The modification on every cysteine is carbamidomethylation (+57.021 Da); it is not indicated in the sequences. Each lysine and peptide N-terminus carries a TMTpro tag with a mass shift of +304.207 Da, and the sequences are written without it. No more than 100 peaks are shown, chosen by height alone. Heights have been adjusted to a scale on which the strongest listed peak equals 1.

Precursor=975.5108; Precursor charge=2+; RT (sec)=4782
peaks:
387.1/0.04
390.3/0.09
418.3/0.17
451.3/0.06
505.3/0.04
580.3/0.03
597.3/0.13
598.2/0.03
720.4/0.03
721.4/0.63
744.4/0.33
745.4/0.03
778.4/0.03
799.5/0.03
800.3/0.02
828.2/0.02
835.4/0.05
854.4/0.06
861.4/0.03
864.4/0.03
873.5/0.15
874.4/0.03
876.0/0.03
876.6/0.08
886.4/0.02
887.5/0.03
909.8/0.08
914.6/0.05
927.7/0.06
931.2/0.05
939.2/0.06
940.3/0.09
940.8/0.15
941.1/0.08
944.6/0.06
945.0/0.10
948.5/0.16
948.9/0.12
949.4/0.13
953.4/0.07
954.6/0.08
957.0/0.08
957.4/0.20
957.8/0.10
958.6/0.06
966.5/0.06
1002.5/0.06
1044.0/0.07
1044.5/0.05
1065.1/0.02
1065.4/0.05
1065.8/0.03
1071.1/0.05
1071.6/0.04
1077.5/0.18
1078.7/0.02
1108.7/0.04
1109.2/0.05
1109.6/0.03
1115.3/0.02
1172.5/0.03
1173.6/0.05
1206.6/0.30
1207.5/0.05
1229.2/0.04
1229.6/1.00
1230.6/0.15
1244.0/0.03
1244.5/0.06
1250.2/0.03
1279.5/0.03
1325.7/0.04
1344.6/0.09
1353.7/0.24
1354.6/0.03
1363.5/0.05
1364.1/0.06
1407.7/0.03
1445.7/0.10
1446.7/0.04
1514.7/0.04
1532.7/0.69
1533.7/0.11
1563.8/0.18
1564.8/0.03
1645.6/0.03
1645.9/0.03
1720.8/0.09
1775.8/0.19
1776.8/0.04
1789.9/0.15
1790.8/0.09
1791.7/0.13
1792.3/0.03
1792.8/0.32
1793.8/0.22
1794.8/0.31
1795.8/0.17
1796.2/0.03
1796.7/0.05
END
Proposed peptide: ISTDGGIEEFPLPDR (prob. 99%)
Modifications: only the fixed ones
Chemical formula: C80[13C]7H137N19[15N]2O29
Matched intensity: 55%
Protein: Virginiamycin B lyase (vgb, A0A291QNB1)
Precursor neutral mass: 1949.007 Da
Assignments:
  387.1 y3
  597.3 y5
  744.4 y6
  873.5 y7
  1002.5 y8
  1172.5 y10
  1229.6 y11
  1344.6 y12
  1445.7 y13
  1532.7 y14
  418.3 b1
  505.3 b2
  721.4 b4
  778.4 b5
  835.4 b6
  948.5 b7
  1077.5 b8
  1206.6 b9
  1353.7 b10
  1563.8 b12
  1775.8 b14
  580.3 y5-NH3
  1514.7 y14-H2O
  390.3 a1
  1325.7 a10
  966.5 precursor-H2O++
  598.2 y5 isotope
  745.4 y6 isotope
  874.4 y7 isotope
  1078.7 b8 isotope
  1207.5 b9 isotope
  1230.6 y11 isotope
  1354.6 b10 isotope
  1446.7 y13 isotope
  1533.7 y14 isotope
  1564.8 b12 isotope
  1776.8 b14 isotope

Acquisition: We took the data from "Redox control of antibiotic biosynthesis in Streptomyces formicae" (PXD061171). Sample: Streptomyces formicae. Recorded for this sample: material: whole-cell biomass; medium: SFM agar; time: 5 days growth. The enzyme used for digestion was trypsin. For these measurements the instrument was Orbitrap Eclipse and fragmentation was done by CID. MS2 resolution: low (0.5 m/z tolerance).